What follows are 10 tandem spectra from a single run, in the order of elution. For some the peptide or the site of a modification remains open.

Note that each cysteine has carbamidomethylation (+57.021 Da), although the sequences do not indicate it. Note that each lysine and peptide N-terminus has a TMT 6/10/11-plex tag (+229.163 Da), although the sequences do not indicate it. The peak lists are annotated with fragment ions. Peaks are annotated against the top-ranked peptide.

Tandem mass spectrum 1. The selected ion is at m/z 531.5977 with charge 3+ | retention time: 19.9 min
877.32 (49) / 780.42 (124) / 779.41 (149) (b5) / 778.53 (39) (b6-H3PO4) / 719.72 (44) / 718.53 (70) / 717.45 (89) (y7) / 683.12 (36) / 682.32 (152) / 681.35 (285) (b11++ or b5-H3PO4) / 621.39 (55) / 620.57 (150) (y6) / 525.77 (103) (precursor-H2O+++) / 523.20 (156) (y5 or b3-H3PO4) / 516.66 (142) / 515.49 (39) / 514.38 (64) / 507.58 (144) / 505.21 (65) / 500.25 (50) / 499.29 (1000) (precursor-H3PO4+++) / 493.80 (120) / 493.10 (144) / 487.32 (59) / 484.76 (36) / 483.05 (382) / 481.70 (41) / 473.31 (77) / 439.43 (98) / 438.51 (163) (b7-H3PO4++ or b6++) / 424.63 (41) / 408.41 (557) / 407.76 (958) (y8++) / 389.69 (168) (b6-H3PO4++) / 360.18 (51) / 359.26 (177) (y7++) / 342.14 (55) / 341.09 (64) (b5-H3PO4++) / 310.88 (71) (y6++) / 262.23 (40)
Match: HS[Phospho]SSAPPPPPPGR (weak, 40%); HSS[Phospho]SAPPPPPPGR (very weak, 35%); HSSS[Phospho]APPPPPPGR (very weak, 25%)
Localization is not certain.
From protein: WAS/WASL-interacting protein family member 2 (Wipf2, Q6PEV3)

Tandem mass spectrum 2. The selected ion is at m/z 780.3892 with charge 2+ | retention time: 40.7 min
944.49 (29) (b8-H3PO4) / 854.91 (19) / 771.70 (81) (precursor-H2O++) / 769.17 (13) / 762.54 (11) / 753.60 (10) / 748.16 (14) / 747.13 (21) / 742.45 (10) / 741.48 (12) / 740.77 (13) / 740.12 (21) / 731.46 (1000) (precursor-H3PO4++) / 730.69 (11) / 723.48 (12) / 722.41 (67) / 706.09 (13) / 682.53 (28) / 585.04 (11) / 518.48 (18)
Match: AGSAETES[Phospho]AAK (very weak, 25%); AGSAET[Phospho]ESAAK (very weak, 20%); AGS[Phospho]AETESAAK (very weak, 15%)
Localization is not certain.

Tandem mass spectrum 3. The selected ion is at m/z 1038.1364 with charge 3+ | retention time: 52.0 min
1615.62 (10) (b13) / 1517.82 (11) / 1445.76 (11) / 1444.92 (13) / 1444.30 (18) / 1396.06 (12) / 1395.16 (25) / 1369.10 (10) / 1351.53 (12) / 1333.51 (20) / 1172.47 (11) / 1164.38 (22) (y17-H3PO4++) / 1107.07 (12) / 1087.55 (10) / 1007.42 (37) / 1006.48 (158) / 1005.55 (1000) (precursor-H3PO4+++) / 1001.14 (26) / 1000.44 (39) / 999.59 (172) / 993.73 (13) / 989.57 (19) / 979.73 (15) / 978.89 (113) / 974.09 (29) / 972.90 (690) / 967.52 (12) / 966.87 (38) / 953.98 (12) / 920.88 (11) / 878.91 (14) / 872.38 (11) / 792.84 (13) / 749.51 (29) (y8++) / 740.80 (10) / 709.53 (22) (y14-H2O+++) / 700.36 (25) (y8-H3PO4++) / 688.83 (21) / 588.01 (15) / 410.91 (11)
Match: AEEEGGS[Phospho]EEEGSDRS[Phospho]PQESKK (weak, 60%); AEEEGGSEEEGS[Phospho]DRS[Phospho]PQESKK (very weak, 25%)
Localization is not certain.
From protein: Neurofilament medium polypeptide (Nefm, P08553)

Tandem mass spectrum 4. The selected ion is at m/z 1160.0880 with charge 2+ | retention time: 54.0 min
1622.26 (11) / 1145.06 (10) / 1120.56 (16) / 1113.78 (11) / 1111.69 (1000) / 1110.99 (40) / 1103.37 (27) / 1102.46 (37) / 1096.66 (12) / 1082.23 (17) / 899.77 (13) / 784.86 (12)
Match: NEKS[Phospho]EEEQSSASVK (very weak, 20%); NEKSEEEQSS[Phospho]ASVK (very weak, 15%); NEKSEEEQSSAS[Phospho]VK (very weak, 10%); NEKSEEEQS[Phospho]SASVK (very weak, 10%)
Localization is not certain.

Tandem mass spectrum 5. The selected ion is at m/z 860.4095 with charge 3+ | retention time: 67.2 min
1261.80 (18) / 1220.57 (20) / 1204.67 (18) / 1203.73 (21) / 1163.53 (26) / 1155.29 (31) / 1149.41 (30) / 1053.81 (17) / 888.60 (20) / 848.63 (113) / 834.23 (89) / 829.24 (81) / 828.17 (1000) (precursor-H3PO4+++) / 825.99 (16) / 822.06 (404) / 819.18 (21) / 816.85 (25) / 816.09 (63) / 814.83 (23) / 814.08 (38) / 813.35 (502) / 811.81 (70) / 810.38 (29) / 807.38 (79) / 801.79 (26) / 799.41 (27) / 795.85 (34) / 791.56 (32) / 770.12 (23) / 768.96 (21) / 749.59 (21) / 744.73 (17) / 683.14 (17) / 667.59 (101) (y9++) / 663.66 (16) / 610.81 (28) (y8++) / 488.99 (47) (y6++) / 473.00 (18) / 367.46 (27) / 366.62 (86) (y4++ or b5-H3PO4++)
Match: ESS[Phospho]ESTNTTIEDEDTKVR (very weak, 20%); ES[Phospho]SESTNTTIEDEDTKVR (very weak, 15%); ESSES[Phospho]TNTTIEDEDTKVR (very weak, 15%); ESSESTNT[Phospho]TIEDEDTKVR (very weak, 15%)
Localization is not certain.

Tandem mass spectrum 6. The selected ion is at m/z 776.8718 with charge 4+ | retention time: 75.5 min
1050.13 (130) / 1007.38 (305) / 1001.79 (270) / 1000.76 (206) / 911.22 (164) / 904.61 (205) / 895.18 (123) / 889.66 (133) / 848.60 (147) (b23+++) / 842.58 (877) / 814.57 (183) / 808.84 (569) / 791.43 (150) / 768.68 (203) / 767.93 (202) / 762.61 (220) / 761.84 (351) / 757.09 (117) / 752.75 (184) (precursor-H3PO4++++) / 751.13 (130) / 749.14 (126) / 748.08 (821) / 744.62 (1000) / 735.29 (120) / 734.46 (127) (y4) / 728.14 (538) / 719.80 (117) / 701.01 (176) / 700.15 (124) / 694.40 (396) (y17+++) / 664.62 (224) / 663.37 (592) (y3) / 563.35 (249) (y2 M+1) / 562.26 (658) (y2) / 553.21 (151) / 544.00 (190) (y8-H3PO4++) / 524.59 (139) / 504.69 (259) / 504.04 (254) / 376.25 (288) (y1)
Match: THSVSADPSCRPGPGGQGPES[Phospho]ATWK (weak, 40%); THSVS[Phospho]ADPSCRPGPGGQGPESATWK (very weak, 20%); THS[Phospho]VSADPSCRPGPGGQGPESATWK (very weak, 15%); T[Phospho]HSVSADPSCRPGPGGQGPESATWK (very weak, 10%)
Localization is not certain.
From protein: Capping protein, Arp2/3 and myosin-I linker protein 2 (Carmil2, Q3V3V9)

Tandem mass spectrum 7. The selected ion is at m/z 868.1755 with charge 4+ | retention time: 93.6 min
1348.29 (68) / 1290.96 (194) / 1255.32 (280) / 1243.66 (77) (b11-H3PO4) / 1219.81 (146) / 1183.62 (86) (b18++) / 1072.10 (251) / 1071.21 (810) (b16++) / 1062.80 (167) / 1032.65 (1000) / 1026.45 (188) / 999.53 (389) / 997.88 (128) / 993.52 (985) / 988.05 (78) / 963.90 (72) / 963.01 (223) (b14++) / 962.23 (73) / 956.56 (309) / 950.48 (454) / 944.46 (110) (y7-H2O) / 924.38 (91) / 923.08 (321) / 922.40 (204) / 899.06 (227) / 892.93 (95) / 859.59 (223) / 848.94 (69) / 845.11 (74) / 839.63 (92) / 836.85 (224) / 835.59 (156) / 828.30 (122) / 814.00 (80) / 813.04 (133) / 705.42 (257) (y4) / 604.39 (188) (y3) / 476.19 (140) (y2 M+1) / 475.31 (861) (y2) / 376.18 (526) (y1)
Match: AEGAGTEEEGT[Phospho]PKESEPQAAADATEVK (weak, 45%); AEGAGT[Phospho]EEEGTPKESEPQAAADATEVK (weak, 40%); AEGAGTEEEGTPKES[Phospho]EPQAAADATEVK (very weak, 5%)
Localization is not certain.
From protein: Brain acid soluble protein 1 (Basp1, Q91XV3)

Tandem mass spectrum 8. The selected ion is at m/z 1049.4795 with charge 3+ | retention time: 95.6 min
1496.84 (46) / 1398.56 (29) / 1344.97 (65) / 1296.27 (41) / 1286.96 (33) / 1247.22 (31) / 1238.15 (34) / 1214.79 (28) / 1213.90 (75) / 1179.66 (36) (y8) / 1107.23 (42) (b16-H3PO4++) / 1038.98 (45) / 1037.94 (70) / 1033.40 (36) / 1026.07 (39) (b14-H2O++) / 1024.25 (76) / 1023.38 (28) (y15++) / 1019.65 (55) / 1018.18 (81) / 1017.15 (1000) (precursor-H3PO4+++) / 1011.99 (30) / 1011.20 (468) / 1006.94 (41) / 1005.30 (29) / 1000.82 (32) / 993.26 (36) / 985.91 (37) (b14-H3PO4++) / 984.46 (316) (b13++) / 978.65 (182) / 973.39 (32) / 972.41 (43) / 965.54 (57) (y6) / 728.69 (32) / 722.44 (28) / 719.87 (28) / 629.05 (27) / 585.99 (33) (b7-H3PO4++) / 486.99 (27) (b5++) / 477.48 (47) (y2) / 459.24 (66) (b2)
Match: NDGVKES[Phospho]SES[Phospho]TNTTIEDEDTK (very weak, 20%); NDGVKES[Phospho]S[Phospho]ESTNTTIEDEDTK (very weak, 15%); NDGVKES[Phospho]SEST[Phospho]NTTIEDEDTK (very weak, 15%); NDGVKESS[Phospho]ES[Phospho]TNTTIEDEDTK (very weak, 10%)
Localization is not certain.

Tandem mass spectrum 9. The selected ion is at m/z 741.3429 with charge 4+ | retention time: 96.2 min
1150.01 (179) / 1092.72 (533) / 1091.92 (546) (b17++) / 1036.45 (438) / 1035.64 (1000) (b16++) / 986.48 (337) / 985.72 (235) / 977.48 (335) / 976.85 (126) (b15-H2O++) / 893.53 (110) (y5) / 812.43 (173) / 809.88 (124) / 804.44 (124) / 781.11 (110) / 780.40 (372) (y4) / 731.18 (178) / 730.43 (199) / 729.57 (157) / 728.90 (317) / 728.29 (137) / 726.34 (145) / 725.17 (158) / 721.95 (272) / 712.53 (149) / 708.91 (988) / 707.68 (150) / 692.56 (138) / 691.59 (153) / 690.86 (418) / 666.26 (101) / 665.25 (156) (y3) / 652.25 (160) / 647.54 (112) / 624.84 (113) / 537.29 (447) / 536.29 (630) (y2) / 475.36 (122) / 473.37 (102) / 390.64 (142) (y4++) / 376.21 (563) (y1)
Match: ESNSNQCVYAAHNS[Phospho]VVIDECK (weak, 40%); ES[Phospho]NSNQCVYAAHNSVVIDECK (very weak, 20%); ESNS[Phospho]NQCVYAAHNSVVIDECK (very weak, 20%); ESNSNQCVY[Phospho]AAHNSVVIDECK (very weak, 5%)
Localization is not certain.

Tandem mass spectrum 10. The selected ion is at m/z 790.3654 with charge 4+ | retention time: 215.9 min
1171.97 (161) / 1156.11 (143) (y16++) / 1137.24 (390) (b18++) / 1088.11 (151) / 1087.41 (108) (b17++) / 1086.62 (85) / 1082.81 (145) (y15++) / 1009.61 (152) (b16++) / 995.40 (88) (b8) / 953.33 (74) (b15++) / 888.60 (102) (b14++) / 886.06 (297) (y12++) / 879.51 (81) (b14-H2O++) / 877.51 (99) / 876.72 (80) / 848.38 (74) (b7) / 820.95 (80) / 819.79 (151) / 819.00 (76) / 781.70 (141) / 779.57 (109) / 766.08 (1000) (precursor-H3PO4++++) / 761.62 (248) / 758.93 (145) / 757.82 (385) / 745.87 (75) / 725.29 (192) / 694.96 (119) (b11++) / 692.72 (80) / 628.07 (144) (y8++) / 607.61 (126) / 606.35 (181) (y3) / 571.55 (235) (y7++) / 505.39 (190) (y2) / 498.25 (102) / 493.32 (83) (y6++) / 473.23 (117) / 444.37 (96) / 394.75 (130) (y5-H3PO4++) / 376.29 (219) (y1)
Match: GSGDTSNFDDYEEEEIRVS[Phospho]ITEK (strong, 90%); GSGDTSNFDDYEEEEIRVSIT[Phospho]EK (very weak, 5%)
Localization is not certain.
Theoretical neutral mass: 3157.4382 Da | From protein: cAMP-dependent protein kinase catalytic subunit beta (Prkacb, P68181) | Stretches of unproven order: G1-N7, D9-Y11, S19-I20

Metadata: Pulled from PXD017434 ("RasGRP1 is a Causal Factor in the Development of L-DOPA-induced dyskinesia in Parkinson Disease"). The biological source of the sample is Mus musculus. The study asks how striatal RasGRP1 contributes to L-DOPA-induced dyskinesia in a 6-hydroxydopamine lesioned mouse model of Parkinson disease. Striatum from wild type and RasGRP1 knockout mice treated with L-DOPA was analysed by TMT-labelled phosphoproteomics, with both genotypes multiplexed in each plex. Recorded for this sample: material: striatum; treatment: L-DOPA; extract: phosphopeptide enrichment (Fe-NTA). Digestion enzyme: trypsin. How were the spectra acquired? On Orbitrap Fusion, using CID. Fragment tolerance: 0.5 m/z.